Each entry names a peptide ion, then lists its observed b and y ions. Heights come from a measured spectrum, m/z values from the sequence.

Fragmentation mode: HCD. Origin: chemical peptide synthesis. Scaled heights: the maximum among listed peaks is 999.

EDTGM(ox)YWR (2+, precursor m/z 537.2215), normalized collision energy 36
#1 175.12/536 y1
#2 245.08/151 b2
#3 336.15/15 y4^2
#4 361.20/574 y2
#5 524.26/999 y3
#6 671.30/169 y4
#7 728.32/379 y5
#8 829.37/160 y6
#9 944.39/37 y7

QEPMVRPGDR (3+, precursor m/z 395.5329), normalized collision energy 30
#1 175.12/301 y1
#2 258.11/23 b2
#3 290.15/7 y2
#4 300.66/43 y5^2
#5 347.17/7 y3
#6 350.20/190 y6^2
#7 415.72/336 y7^2
#8 444.22/131 y4
#9 464.25/999 y8^2
#10 528.77/31 y9^2

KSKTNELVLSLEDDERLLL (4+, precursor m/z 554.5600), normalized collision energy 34
#1 132.10/999 y1
#2 216.13/38 b2
#3 245.19/189 y2
#4 280.16/7 b5^2
#5 344.23/21 b3
#6 344.68/20 b6^2
#7 367.55/25 b10^3
#8 401.23/249 b7^2
#9 450.76/452 b8^2
#10 507.30/300 b9^2
#11 514.37/119 y4
#12 550.82/337 b10^2
#13 559.32/19 b5
#14 607.36/70 b11^2
#15 619.99/100 b16^3
#16 643.41/319 y5
#17 671.88/33 b12^2
#18 688.36/74 b6
#19 729.40/18 b13^2
#20 786.91/12 b14^2
#21 801.45/164 b7
#22 873.47/490 y7
#23 900.51/204 b8
#24 929.48/122 b16^2
#25 986.02/110 b17^2
#26 1002.51/175 y8
#27 1013.60/54 b9
#28 1100.63/50 b10

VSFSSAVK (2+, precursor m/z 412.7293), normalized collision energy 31
#1 147.11/337 y1
#2 187.11/293 b2
#3 246.18/126 y2
#4 317.22/81 y3
#5 319.68/35 y6^2
#6 404.25/120 y4
#7 491.28/316 y5
#8 579.28/39 b6
#9 638.35/659 y6
#10 725.38/999 y7

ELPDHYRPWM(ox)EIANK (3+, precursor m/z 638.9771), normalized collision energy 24
#1 147.11/64 y1
#2 243.13/136 b2
#3 261.16/36 y2
#4 332.19/20 y3
#5 445.28/23 y4
#6 502.75/9 y8^2
#7 580.80/34 y9^2
#8 592.27/22 b5
#9 597.79/8 b9^2
#10 662.33/94 y10^2
#11 671.31/27 b10^2
#12 721.35/10 y6
#13 730.86/143 y11^2
#14 735.83/31 b11^2
#15 788.37/80 y12^2
#16 792.37/29 b12^2
#17 827.89/90 b13^2
#18 836.90/999 y13^2
#19 884.91/41 b14^2
#20 893.44/21 y14^2
#21 1004.49/17 y8

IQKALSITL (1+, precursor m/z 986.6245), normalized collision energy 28
#1 233.15/33 y2
#2 242.15/442 b2
#3 370.24/190 b3
#4 441.28/667 b4
#5 546.35/21 y5
#6 554.37/626 b5
#7 617.39/40 y6
#8 641.40/562 b6
#9 745.48/404 y7
#10 754.48/999 b7
#11 855.53/364 b8
#12 873.54/92 y8

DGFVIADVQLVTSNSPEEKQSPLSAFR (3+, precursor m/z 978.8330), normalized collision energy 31
#1 173.06/21 b2
#2 175.12/53 y1
#3 320.12/999 b3
#4 322.19/32 y2
#5 393.22/32 y3
#6 419.19/492 b4
#7 480.26/44 y4
#8 532.28/104 b5
#9 603.31/39 b6
#10 690.39/156 y6
#11 694.86/90 y12^2
#12 718.34/34 b7
#13 738.38/43 y13^2
#14 777.43/153 y7
#15 795.40/29 y14^2
#16 817.41/32 b8
#17 838.92/75 y15^2
#18 889.44/254 y16^2
#19 905.48/110 y8
#20 938.97/191 y17^2
#21 945.47/26 b9
#22 995.52/200 y18^2
#23 1015.51/16 b19^2
#24 1033.58/86 y9
#25 1058.55/27 b10
#26 1059.54/210 y19^2
#27 1109.08/148 y20^2
#28 1162.62/54 y10
#29 1166.59/252 y21^2
#30 1202.11/495 y22^2
#31 1258.65/399 y23^2
#32 1258.67/399 b12
#33 1291.66/11 y11
#34 1308.19/80 y24^2
#35 1388.72/158 y12
#36 1475.75/67 y13
#37 1589.79/22 y14
#38 1676.82/32 y15
#39 1777.87/34 y16

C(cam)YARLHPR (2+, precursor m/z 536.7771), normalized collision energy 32
#1 175.12/705 y1
#2 272.17/830 y2
#3 324.10/183 b2
#4 401.19/207 b6^2
#5 409.23/237 y3
#6 522.31/298 y4
#7 551.24/195 b4
#8 801.38/999 b6
#9 898.44/209 b7

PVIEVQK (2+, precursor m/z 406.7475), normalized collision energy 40
#1 147.11/439 y1
#2 197.13/999 b2
#3 275.17/443 y2
#4 310.21/262 b3
#5 374.24/484 y3
#6 439.26/447 b4
#7 503.28/261 y4
#8 538.32/57 b5
#9 616.37/351 y5
#10 715.43/173 y6

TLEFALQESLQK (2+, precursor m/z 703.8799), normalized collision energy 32
#1 147.11/113 y1
#2 215.14/999 b2
#3 275.17/138 y2
#4 344.18/422 b3
#5 366.70/10 y6^2
#6 388.26/117 y3
#7 423.24/21 y7^2
#8 458.76/6 y8^2
#9 475.29/353 y4
#10 491.25/61 b4
#11 532.29/14 y9^2
#12 562.29/72 b5
#13 596.81/4 y10^2
#14 604.33/323 y5
#15 675.37/26 b6
#16 732.39/375 y6
#17 803.43/8 b7
#18 845.47/515 y7
#19 916.51/524 y8
#20 932.47/11 b8
#21 1019.50/4 b9
#22 1063.58/511 y9
#23 1192.62/469 y10
#24 1305.70/8 y11